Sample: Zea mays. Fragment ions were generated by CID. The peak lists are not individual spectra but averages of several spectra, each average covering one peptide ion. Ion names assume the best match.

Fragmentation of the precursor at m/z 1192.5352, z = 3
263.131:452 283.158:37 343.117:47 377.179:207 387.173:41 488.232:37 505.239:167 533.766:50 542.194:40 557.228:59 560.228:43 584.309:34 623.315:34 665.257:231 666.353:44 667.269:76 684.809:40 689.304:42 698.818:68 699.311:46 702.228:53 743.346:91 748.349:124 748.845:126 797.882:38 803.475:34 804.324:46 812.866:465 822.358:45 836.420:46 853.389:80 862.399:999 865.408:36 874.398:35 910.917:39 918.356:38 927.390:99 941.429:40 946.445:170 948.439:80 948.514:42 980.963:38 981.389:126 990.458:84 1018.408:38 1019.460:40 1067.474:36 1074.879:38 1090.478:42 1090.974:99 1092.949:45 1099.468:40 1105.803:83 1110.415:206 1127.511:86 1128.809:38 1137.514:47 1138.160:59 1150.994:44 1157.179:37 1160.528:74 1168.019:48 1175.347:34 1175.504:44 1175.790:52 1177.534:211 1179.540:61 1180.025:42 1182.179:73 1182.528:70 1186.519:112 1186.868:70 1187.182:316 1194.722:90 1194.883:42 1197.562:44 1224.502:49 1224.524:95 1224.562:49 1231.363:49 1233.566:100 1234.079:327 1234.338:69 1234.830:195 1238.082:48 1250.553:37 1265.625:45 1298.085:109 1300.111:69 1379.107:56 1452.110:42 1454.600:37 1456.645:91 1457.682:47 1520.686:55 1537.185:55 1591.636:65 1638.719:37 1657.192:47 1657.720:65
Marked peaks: y2 +PF at 263.13; y3 +N at 377.18; y4 +Q at 505.24; y5 +C[Carbamidomethyl] at 665.26; y8 +C[Carbamidomethyl]GV at 981.39; y9 +E at 1110.42; y29++ at 1638.72; b5 at 557.23; b9 at 1018.41; b12++ +HLQ at 698.82; b13++ +V at 748.35; b14++ +E at 812.87; b15++ +V at 862.40; b16++ +P at 910.92; b17++ +A at 946.45; b23++ at 1233.57; b24++ +E at 1298.09; b30++ at 1657.19; y7-NH3 at 804.32; b11-H2O at 1250.55; b15-H2O++ at 853.39; b18-H2O++ at 980.96; b22-H2O++ at 1168.02; b23-H2O++ at 1224.56; b29-NH3++ at 1591.64; prec-H2O+++ at 1186.52; prec-NH3+++ at 1186.87; b12++ isotope at 699.31; b13++ isotope at 748.85; b30++ isotope at 1657.72
Leading candidate: EVAC[Carbamidomethyl]PTC[Carbamidomethyl]TVHLQVEVPASGSETIEC[Carbamidomethyl]GVC[Carbamidomethyl]QNPF
Certainty: 0.90
Other candidates: n/a
Mods: carbamidomethylation on C4, carbamidomethylation on C7, carbamidomethylation on C25 and carbamidomethylation on C28
Chemical formula: C149H235N41O53S4
Calculated monoisotopic mass: 3574.5837 Da
Intensity explained: 49%
Cleavages seen: 15 of 31
Stretches of unproven order: E1-A3, C4-P5, T6-V9, H10-Q12, S18-I23, C25-V27, P31-F32